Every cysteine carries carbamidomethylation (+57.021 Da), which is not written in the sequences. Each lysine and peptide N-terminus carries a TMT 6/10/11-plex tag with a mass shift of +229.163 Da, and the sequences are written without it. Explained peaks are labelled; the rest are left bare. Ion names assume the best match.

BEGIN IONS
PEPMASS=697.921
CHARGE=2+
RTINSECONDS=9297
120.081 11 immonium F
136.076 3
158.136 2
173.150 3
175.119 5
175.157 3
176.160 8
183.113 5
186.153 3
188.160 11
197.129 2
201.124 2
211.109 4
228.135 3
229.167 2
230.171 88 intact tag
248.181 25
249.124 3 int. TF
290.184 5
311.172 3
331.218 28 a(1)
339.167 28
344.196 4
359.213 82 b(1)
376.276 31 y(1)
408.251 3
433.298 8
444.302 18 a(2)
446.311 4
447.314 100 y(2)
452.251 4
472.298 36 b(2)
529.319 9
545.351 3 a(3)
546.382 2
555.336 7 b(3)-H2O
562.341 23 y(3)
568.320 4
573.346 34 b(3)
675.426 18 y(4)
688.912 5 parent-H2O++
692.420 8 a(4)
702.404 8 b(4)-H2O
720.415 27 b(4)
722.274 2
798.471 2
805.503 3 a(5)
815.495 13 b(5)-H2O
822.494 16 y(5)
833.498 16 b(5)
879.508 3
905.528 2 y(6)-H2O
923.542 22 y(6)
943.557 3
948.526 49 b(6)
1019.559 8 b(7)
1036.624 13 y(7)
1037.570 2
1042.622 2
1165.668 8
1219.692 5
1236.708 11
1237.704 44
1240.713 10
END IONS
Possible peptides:
1. EITFLDAK [99%]
Mods: only the fixed ones | Calculated mass: 1393.8223 Da | Share of listed intensity explained: 73% | Backbone bonds with an ion: 7 of 7 | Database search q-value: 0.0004 | Protein match: Inverted formin-2 (INF2, Q27J81) | Residues: 629-636 | Species: Homo sapiens | Observed mass: 1393.827 Da

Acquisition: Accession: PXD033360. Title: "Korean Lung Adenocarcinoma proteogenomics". The sample is from Homo sapiens. Proteins were cut into peptides with trypsin. Setup: Q Exactive, HCD.